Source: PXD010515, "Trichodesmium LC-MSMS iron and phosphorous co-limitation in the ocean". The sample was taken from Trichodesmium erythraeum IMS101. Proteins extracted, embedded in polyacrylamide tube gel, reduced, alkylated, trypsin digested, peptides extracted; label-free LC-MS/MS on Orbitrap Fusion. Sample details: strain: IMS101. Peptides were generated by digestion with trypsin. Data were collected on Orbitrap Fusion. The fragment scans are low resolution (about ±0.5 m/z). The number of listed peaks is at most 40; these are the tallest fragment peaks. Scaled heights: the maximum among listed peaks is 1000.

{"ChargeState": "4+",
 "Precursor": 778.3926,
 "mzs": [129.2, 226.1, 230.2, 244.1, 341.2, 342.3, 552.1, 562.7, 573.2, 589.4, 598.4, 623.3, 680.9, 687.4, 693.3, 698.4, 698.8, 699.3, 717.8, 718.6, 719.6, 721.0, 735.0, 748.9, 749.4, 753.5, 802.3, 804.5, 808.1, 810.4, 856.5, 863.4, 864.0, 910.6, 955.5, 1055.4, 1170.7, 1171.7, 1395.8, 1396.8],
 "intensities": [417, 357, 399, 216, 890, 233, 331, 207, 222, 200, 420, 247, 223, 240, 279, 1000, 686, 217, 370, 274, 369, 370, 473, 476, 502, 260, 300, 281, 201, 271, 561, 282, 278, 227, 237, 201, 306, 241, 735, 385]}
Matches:
* IKPQSESSANETLTQTPQTNVEEEKPPK, probability 0.90
Modifications: none
Calculated monoisotopic mass: 3109.5415 Da
Cleavages seen: 10 of 27
Ion assignments: y12++ at 698.4, y3 at 341.2, y12 at 1395.8, y7 at 856.5, y13++ at 748.9, b14-H2O++ at 735.0, y5 at 598.4, y12 isotope at 1396.8, y2-H2O at 226.1, y10 at 1170.7, y15++ at 863.4, b13++ at 693.3, y22+++ at 810.4, y8 at 955.5, b9-H2O at 910.6, y2 at 244.1, b15++ at 808.1